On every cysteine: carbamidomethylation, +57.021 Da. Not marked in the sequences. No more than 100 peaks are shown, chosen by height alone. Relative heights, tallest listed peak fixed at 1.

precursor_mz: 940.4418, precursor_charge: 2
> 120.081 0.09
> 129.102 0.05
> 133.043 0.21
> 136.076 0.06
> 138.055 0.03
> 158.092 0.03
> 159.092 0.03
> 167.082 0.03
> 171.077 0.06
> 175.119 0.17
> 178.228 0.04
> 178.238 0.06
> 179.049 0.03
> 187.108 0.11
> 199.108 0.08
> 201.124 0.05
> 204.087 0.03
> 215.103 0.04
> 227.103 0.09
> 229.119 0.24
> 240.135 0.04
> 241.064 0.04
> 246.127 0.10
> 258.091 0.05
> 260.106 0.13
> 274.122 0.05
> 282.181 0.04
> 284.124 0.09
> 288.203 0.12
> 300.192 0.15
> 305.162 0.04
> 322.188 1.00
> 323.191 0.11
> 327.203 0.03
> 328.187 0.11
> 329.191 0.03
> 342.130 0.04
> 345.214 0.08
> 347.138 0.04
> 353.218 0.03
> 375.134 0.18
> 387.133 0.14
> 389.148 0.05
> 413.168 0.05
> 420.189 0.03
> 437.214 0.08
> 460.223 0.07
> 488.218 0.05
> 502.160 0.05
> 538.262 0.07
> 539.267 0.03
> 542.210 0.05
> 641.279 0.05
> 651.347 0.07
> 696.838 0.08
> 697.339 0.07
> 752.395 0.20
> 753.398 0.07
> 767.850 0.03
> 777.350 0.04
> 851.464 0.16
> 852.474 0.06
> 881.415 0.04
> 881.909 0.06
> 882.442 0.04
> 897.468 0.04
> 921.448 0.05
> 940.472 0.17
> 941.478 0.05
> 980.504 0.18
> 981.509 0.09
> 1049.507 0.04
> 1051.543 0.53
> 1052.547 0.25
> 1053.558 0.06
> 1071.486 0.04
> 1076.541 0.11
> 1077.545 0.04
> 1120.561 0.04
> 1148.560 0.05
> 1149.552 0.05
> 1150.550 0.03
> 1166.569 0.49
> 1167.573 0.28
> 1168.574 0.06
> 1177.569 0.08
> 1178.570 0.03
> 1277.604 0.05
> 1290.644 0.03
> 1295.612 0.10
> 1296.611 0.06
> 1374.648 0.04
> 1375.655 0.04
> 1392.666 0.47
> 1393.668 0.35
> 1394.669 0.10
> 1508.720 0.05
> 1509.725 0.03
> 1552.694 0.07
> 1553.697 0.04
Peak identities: y1 at 175.119 | y2 at 322.188 | y3 at 437.214 | y4 at 538.262 | y5 at 651.347 | y6 at 752.395 | y7 at 851.464 | y8 at 980.504 | y9 at 1051.543 | y10 at 1166.569 | y11 at 1295.612 | y12 at 1392.666 | y12 2+ at 696.838 | y13 at 1552.694 | b2 at 229.119 | b3 at 328.187 | b4 at 488.218 | y1-NH3 at 158.092 | y2-NH3 at 305.162 | y3-NH3 at 420.189 | y10-H2O at 1148.560 | y11-H2O at 1277.604 | y12-H2O at 1374.648 | y13-H2O 2+ at 767.850 | a2 at 201.124 | a3 at 300.192 | a4 at 460.223 | internal DV-CO at 187.108 | internal PE-CO at 199.108 | internal DV at 215.103 | internal PE at 227.103 | internal CP at 258.091 | internal VC at 260.106 | internal PEN(+0.98) at 342.130 | internal DVC at 375.134 | internal CPE at 387.133 | internal PEN(+0.98)A at 413.168 | internal CPEN(+0.98) at 502.160 | internal PEN(+0.98)AE at 542.210 | internal PEN(+0.98)AEV at 641.279 | immonium F at 120.081 | immonium C(cam) at 133.043 | y2 iso1 at 323.191 | b3 iso1 at 329.191 | y4 iso1 at 539.267 | y12 2+ iso1 at 697.339 | y6 iso1 at 753.398 | y7 iso1 at 852.474 | y8 iso1 at 981.509 | y9 iso1 at 1052.547 | y9 iso2 at 1053.558 | y10 iso1 at 1167.573 | y10 iso2 at 1168.574 | y11 iso1 at 1296.611 | y12-H2O iso1 at 1375.655 | y12 iso1 at 1393.668 | y12 iso2 at 1394.669 | y13 iso1 at 1553.697
Putative peptide: IDVCPEN(+0.98)AEVTLTDFR, very high
Modified residues: deamidation on N7
Molecular formula: C80H126N20O30S
Precursor mass error: +1.1 ppm
Explained intensity: 78%
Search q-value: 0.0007
Residues the ladder does not order: I1-D2

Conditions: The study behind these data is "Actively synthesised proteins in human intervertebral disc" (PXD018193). Material from Homo sapiens was analysed. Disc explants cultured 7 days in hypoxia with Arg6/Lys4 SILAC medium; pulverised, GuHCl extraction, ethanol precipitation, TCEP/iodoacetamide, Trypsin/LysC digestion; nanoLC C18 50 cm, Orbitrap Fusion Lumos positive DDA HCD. Enzyme used for proteolysis: trypsin. Mass spectrometer: Orbitrap Fusion Lumos. Fragmentation method: HCD.